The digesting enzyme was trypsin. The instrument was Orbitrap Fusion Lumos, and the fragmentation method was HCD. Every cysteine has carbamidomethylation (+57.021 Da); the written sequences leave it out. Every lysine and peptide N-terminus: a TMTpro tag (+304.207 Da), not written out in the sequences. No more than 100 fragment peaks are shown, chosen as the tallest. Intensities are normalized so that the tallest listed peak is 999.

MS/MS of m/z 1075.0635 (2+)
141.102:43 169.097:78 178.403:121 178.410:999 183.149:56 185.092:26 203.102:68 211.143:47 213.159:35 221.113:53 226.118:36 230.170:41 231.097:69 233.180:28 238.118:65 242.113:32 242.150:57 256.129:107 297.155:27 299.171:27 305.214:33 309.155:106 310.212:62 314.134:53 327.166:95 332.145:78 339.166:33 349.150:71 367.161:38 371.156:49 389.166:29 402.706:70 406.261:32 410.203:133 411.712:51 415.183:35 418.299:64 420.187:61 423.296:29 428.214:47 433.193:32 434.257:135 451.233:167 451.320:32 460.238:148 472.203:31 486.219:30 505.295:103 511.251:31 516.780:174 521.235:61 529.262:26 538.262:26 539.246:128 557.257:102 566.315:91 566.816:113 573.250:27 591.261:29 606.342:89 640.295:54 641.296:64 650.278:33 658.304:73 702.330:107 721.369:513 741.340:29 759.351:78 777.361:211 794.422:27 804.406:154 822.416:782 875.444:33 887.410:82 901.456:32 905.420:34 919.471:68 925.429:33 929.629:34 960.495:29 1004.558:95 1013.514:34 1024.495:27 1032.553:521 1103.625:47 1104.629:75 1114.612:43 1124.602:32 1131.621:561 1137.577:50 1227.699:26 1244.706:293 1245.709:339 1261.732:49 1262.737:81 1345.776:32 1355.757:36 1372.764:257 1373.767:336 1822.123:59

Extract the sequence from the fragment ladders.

Precursor m/z 1075.0635, charge 2+, neutral mass 2148.112 Da.

y-ion series, C-terminus onward, starting at 19.018 (water plus a proton):
y2 221.113: +202.095 = possibly A + M, or T + T
y? 777.361: +556.248 = an unresolved gap
y? 905.420: +128.059 = Q
Going from the last y ion to the whole peptide (MH+): 1243.70 = an unresolved gap

b ladder (N-terminus first), start = proton (1.007):
b1 434.257: +433.250 = E with the terminal +304.21
b2 505.295: +71.038 = A
b3 606.342: +101.047 = T
b4 721.369: +115.027 = D
b5 822.416: +101.047 = T
b6 919.471: +97.055 = P
b7 1032.553: +113.082 = L/I
b8 1131.621: +99.068 = V
b9 1244.706: +113.085 = L/I
b10 1372.764: +128.058 = Q

The steps fix EATDTPLVLQ(556.248 Da)(202.095 Da), where a mass stands for residues that they leave open. Any L could be I.

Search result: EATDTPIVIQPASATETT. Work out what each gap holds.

- PASATE: calculated 556.249, observed 556.248
- TT: calculated 202.095, observed 202.095
The peptide's calculated mass is 2148.112 Da.

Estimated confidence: 0.99
Peak identities: 141.102 internal-PA-CO | 169.097 internal-PA | 183.149 internal-PI-CO | 203.102 y2-H2O | 211.143 internal-PI | 213.159 internal-IV | 221.113 y2 | 226.118 internal-QP | 231.097 internal-TE | 238.118 internal-PAS-H2O | 242.150 internal-IQ | 256.129 internal-PAS | 297.155 internal-QPA | 305.214 tag ion | 310.212 internal-PIV | 314.134 internal-DTP | 327.166 internal-PASA | 332.145 y3-H2O | 389.166 internal-ATDT | 406.261 a1 | 415.183 internal-TDTP | 423.296 internal-PIVI | 428.214 internal-PASAT | 433.193 y4-H2O | 434.257 b1 | 505.295 b2 | 557.257 internal-PASATE | 591.261 y6-H2O | 606.342 b3 | 721.369 b4 | 759.351 y8-H2O | 777.361 y8 | 794.422 a5 | 804.406 b5-H2O | 822.416 b5 | 887.410 y9-H2O | 901.456 b6-H2O | 905.420 y9 | 919.471 b6 | 1004.558 a7 | 1032.553 b7 | 1103.625 a8 | 1131.621 b8 | 1244.706 b9 | 1245.709 b9 isotope | 1372.764 b10 | 1373.767 b10 isotope